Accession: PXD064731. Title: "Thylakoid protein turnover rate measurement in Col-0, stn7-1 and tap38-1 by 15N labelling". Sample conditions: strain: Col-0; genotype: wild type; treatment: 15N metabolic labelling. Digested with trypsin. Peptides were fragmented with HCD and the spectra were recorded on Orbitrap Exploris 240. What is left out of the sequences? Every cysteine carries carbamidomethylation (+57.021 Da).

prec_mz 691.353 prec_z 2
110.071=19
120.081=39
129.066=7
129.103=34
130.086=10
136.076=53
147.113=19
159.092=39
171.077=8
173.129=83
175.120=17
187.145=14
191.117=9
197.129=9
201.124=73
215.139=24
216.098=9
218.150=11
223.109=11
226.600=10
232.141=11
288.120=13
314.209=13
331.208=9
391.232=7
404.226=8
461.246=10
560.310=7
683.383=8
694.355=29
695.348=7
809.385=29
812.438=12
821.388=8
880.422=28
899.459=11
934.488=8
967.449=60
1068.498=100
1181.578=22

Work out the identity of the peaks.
{"175.120": "y1 +R", "232.141": "y2 +G", "331.208": "y3 +V", "694.355": "y6 +SFE", "809.385": "y7 +D", "880.422": "y8 +A", "967.449": "y9 +S", "1068.498": "y10 +T", "1181.578": "y11 +I", "201.124": "b2 +SL", "314.209": "b3 +I", "173.129": "a2", "187.145": "internal IT-CO", "197.129": "internal IT-H2O", "215.139": "internal IT", "120.081": "F immonium"}

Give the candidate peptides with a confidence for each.
SLITSADSFEVGR (99%)

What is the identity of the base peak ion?
That peak, m/z 1068.498, is y10: the last 10 residues (TSADSFEVGR), charge 1+.

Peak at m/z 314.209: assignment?
Peak m/z 314.209 -> b3: the first 3 residues (SLI), charge 1+.

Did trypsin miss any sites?
None.

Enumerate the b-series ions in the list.
b2 and b3.